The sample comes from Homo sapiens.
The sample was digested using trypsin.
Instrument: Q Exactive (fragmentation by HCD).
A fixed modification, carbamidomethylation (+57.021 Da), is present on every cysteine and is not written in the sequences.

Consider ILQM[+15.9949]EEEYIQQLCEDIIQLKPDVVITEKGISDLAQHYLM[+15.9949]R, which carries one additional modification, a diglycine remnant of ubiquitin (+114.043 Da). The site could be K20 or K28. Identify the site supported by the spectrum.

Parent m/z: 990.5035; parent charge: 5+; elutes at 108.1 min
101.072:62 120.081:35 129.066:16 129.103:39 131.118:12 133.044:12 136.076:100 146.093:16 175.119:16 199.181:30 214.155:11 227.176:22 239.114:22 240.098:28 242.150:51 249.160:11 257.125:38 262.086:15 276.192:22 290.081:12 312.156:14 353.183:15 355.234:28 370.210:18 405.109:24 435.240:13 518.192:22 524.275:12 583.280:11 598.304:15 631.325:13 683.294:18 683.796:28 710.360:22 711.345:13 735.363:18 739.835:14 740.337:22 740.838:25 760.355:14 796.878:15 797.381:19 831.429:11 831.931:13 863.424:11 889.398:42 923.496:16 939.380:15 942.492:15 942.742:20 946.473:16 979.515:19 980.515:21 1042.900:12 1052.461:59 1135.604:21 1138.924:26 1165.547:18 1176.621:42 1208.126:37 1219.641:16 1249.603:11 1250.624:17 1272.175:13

K28 carries the modification: ILQM[+15.9949]EEEYIQQLCEDIIQLKPDVVITEK[+114.0429]GISDLAQHYLM[+15.9949]R. A fit to y15³⁺ at 631.325, y15²⁺ at 946.473 and y20²⁺ at 1208.126 is obtained with K28 and not with K20.

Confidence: 0.99
Peak identities: 175.119 y1 +R; 435.240 y3 +LM[+15.9949]; 598.304 y4 +Y; 735.363 y5 +H; 863.424 y6 +Q; 312.156 y7³⁺ +A; 524.275 y8²⁺ +L; 1249.603 y10 +SD; 710.360 y12²⁺ +GI; 831.429 y13²⁺ +K[+114.0429]; 946.473 y15²⁺ +TE; 631.325 y15³⁺; 1208.126 y20²⁺; 1272.175 y21²⁺ +K; 1138.924 y28³⁺; 1176.621 y29³⁺ +L; 227.176 b2 +IL; 355.234 b3 +Q; 760.355 b6 +M[+15.9949]EE; 889.398 b7 +E; 1052.461 b8 +Y; 1165.547 b9 +I; 199.181 a2; 214.155 internal LQ-CO; 242.150 internal LQ; 257.125 internal QQ; 262.086 internal CE-CO; 290.081 internal CE; 370.210 internal IQQ; 405.109 internal CED; 518.192 internal LCED; 101.072 Q immonium; 133.044 C(cam) immonium; 136.076 Y immonium; 831.931 y13²⁺ 13C